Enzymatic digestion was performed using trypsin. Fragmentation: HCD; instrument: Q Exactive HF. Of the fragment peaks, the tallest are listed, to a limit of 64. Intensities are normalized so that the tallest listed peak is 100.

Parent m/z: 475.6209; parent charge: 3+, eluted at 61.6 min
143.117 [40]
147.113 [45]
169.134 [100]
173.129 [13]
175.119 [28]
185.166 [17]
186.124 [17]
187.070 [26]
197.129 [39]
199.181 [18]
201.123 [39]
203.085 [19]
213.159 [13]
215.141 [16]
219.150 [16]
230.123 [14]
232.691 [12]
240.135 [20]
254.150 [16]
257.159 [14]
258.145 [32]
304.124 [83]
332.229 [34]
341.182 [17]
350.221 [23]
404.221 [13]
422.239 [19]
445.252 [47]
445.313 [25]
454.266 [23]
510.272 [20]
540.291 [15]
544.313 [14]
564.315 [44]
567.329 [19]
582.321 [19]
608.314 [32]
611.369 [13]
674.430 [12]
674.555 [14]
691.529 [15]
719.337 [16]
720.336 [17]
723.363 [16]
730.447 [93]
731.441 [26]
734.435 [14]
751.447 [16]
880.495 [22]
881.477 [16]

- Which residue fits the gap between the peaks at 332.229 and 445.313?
  The spacing comes out at 113.084. That corresponds to leucine or isoleucine (L/I), residue mass 113.084.

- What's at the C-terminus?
  K = lysine.

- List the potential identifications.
  1) PVGSLAGIGEVLGKK [very strong]

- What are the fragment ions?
  y1 (147.113); y3 (332.229); y4 (445.313); y7 (730.447); b2 (197.129); b3 (254.150); b4 (341.182); b5 (454.266); b7 (582.321); b10 (881.477); b7-H2O (564.315); a2 (169.134); internal GSL-H2O (240.135); internal GSL (258.145)

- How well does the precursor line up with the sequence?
  The theoretical m/z is 475.6206, which gives an error of +0.7 ppm.

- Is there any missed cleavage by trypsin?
  1, C-terminal to K14.

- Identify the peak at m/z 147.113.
  It is y1 at m/z 147.113: the last residue (K), charge 1+.